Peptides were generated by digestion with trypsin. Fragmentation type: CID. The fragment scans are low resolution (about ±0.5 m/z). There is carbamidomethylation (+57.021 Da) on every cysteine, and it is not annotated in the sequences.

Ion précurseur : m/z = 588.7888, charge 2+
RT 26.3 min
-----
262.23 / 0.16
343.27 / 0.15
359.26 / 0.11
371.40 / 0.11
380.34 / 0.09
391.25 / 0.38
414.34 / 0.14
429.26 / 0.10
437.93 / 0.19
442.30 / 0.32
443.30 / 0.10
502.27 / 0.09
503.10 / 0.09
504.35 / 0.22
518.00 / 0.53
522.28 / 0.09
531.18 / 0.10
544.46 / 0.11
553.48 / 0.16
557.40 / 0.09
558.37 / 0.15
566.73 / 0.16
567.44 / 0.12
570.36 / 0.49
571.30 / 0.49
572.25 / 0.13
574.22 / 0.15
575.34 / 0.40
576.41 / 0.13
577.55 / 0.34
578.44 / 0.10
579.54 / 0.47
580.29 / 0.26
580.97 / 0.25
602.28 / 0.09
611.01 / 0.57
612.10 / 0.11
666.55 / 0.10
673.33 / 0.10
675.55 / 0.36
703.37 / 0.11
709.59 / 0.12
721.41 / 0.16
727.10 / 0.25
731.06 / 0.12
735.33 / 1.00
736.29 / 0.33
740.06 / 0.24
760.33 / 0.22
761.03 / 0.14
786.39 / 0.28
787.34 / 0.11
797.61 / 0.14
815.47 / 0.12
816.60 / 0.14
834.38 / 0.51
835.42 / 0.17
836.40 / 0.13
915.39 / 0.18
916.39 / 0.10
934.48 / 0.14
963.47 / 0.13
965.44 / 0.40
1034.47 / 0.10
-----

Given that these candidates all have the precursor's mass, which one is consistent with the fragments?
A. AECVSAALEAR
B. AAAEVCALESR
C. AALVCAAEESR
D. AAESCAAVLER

Selected: B, AAAEVCALESR.

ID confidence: 99%
Fragment annotation:
y2	262.23
b4	343.27
y3	391.25
b5	442.30
b5 isotope	443.30
y4	504.35
y9++	518.00
y10++	553.48
y5	575.34
y5 isotope	576.41
p-H2O++	579.54
b6	602.28
b7	673.33
y6	735.33
y6 isotope	736.29
b8	786.39
b8 isotope	787.34
y7	834.38
y7 isotope	835.42
b9	915.39
b9 isotope	916.39
y8	963.47
y9	1034.47